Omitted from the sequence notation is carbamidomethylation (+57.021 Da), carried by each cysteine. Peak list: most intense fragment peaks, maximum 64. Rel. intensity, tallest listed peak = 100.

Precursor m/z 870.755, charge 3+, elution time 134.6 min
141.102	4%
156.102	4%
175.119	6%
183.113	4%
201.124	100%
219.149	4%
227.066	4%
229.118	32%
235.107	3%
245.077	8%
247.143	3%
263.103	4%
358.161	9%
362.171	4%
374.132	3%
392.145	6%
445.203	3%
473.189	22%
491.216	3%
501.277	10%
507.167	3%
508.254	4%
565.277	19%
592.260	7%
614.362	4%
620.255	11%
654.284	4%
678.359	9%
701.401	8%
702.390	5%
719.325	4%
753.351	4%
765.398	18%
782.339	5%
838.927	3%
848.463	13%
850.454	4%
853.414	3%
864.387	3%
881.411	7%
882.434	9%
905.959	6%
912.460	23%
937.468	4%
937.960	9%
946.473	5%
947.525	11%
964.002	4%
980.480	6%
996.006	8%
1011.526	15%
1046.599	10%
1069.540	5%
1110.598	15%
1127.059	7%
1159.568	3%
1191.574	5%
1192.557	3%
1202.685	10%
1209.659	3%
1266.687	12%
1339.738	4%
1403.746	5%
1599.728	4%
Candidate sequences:
#1 DIEDFVQSSGEHGVVVFSLGSM[Oxidation]VR (99%)
Modified residues: oxidation on M22 | Monoisotopic mass: 2609.2432 Da
Ions assigned:
141.102	4% (unknown)
156.102	4% (unknown)
175.119	6% (y1)
183.113	4% (unknown)
201.124	100% (a2)
219.149	4% (int(FV-CO))
227.066	4% (int(ED-H2O))
229.118	32% (b2)
235.107	3% (int(FS))
245.077	8% (int(ED))
247.143	3% (int(FV))
263.103	4% (int(DF))
358.161	9% (b3)
362.171	4% (int(DFV))
374.132	3% (int(EDF-H2O))
392.145	6% (int(EDF))
445.203	3% (unknown)
473.189	22% (b4)
491.216	3% (int(EDFV))
501.277	10% (y5-CH4SO)
507.167	3% (unknown)
508.254	4% (y4)
565.277	19% (y5)
592.260	7% (a5)
614.362	4% (y6-CH4SO)
620.255	11% (b5)
654.284	4% (unknown)
678.359	9% (y6)
701.401	8% (unknown)
702.390	5% (unknown)
719.325	4% (b6)
753.351	4% (unknown)
765.398	18% (y7)
782.339	5% (unknown)
838.927	3% (y16 2+)
848.463	13% (y8-CH4SO)
850.454	4% (unknown)
853.414	3% (unknown)
864.387	3% (unknown)
881.411	7% (unknown)
882.434	9% (y17 2+)
905.959	6% (unknown)
912.460	23% (y8)
937.468	4% (y18-H2O 2+)
937.960	9% (y18-NH3 2+)
946.473	5% (y18 2+)
947.525	11% (y9-CH4SO)
964.002	4% (y19-CH4SO 2+)
980.480	6% (unknown)
996.006	8% (y19 2+)
1011.526	15% (y9)
1046.599	10% (y10-CH4SO)
1069.540	5% (y20 2+)
1110.598	15% (y10)
1127.059	7% (y21 2+)
1159.568	3% (y22-CH4SO 2+)
1191.574	5% (y22 2+)
1192.557	3% (unknown)
1202.685	10% (y12-CH4SO)
1209.659	3% (y11)
1266.687	12% (y12)
1339.738	4% (unknown)
1403.746	5% (y13)
1599.728	4% (b15)

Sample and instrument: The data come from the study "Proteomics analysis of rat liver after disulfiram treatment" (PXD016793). Origin (species): Rattus norvegicus. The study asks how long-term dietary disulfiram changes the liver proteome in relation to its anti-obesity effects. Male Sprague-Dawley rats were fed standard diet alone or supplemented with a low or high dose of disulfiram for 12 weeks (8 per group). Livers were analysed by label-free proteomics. Experimental condition: strain: Sprague-Dawley; material: liver; treatment: disulfiram; dose: 100 mg/kg body weight; medium: standard diet; time: 12 weeks. Digestion enzyme: trypsin. The instrument in this experiment was Q Exactive; ions were fragmented by HCD.